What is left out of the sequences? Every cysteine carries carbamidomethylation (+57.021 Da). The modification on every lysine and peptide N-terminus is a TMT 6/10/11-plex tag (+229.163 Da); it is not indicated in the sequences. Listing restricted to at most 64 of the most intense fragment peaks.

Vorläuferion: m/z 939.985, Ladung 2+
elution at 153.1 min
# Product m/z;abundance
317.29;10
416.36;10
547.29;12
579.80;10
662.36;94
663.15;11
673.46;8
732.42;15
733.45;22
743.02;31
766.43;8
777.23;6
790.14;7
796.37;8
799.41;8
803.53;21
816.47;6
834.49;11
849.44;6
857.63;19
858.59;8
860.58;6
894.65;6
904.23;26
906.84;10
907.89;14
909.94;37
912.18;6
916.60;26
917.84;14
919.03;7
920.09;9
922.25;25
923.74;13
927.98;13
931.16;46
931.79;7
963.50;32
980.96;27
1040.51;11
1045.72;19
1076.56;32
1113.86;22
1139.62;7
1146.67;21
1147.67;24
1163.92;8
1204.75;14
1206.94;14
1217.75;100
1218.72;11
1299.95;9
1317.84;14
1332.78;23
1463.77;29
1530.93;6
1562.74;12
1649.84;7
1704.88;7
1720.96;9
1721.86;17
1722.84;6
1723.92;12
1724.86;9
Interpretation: SVMDATQ[+0.9840]IAGLNCLR - almost certain
Formula: C75[13C]4H136N21[15N]O26S2; Monoisotopic mass: 1877.9542 Da; Cleavages seen: 12 of 14; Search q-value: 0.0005; From protein: Heat shock 70 kDa protein 4 (HSPA4, P34932); Location: 155-169; Protein's organism: Homo sapiens; Precursor neutral mass: 1877.955 Da; Residues the ladder does not order: N12-L14
Peak identities:
| m/z | ion |
|---|---|
| 317.29 | b1 |
| 416.36 | b2 |
| 547.29 | b3 |
| 662.36 | b4 |
| 732.42 | y6 |
| 733.45 | b5 |
| 803.53 | y7 |
| 816.47 | b6-H2O |
| 834.49 | b6 |
| 916.60 | y8 |
| 931.16 | precursor-H2O²⁺ |
| 963.50 | b7 |
| 1045.72 | y9 |
| 1076.56 | b8 |
| 1146.67 | y10 |
| 1147.67 | b9 |
| 1204.75 | b10 |
| 1217.75 | y11 |
| 1218.72 | y11+i |
| 1317.84 | b11 |
| 1332.78 | y12 |
| 1463.77 | y13 |
| 1562.74 | y14 |
| 1704.88 | b14 |

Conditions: In terms of species, the sample is from Homo sapiens. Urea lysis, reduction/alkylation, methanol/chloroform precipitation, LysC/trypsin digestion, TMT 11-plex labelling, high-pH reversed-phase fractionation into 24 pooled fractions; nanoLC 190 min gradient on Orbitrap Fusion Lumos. Recorded for this sample: run type: fraction series; strain: Jurkat; material: cells; health: T-cell acute lymphoblastic leukemia cell line; time: 4 hours; tmt channels: vehicle (DMSO) x3, ALV1 1 µM, ALV2 1 µM; fraction: 14. Digest: trypsin. Which instrument and fragmentation? Orbitrap Fusion Lumos and CID. Low-resolution MS/MS; allow 0.5 m/z on fragment masses.